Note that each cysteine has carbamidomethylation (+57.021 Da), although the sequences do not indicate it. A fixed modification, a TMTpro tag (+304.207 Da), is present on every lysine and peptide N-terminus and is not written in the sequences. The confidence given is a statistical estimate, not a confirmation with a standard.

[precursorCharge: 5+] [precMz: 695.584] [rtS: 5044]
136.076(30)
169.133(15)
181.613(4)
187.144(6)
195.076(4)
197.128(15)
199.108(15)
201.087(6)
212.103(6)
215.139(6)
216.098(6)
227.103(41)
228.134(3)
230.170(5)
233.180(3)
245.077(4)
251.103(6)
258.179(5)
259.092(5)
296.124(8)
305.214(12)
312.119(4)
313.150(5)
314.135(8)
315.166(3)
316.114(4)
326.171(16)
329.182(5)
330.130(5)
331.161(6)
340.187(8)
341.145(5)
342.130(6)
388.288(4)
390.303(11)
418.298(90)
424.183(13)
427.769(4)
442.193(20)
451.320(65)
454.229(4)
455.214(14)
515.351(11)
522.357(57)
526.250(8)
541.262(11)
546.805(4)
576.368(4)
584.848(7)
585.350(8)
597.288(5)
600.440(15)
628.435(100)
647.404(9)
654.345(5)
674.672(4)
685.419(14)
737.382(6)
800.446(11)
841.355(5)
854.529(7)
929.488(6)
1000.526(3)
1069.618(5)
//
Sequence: LPIPESQVITINPELPVEEAAEDYAK
Probability: 90%
Modified residues: only the fixed ones | Elemental formula: C145[13C]14H255N31[15N]4O50 | Theoretical neutral mass: 3472.8838 Da | Share of listed intensity explained: 86% | Cleavages seen: 11 of 25 | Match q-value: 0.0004 | Organism: Homo sapiens | Precursor neutral mass: 3472.884 Da | Stretches of unproven order: P4-E5, S6-Q7, V8-A20
Labelled peaks:
451.320 y(1)+
522.357 y(2)+
685.419 y(3)+
800.446 y(4)+
929.488 y(5)+
1000.526 y(6)+
418.298 b(1)+
515.351 b(2)+
628.435 b(3)+
854.529 b(5)+
1069.618 b(7)+
390.303 a(1)+
600.440 a(3)+
169.133 PV-CO internal
187.144 IT-CO internal
197.128 PV internal
199.108 PE-CO internal
201.087 EA internal
212.103 NP internal
215.139 IT internal
216.098 SQ internal
227.103 PE internal
228.134 QV internal
245.077 ED internal
259.092 EE internal
296.124 PES-H2O internal
312.119 EEA-H2O internal
314.135 PES internal
315.166 SQV internal
316.114 AED internal
326.171 PVE internal
329.182 TIN internal
330.130 EEA internal
340.187 IPE internal
341.145 NPE internal
442.193 PESQ internal
454.229 INPE internal
455.214 PVEE internal
526.250 PVEEA internal
541.262 PESQV internal
597.288 PVEEAA internal
654.345 PESQVI internal
136.076 imm(Y)
305.214 tag ion

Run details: Species of origin: Homo sapiens. Experimental condition: material: Merkel cell carcinoma cells. The peptides come from proteins digested with trypsin. Acquisition details: instrument Orbitrap Eclipse, fragmentation HCD.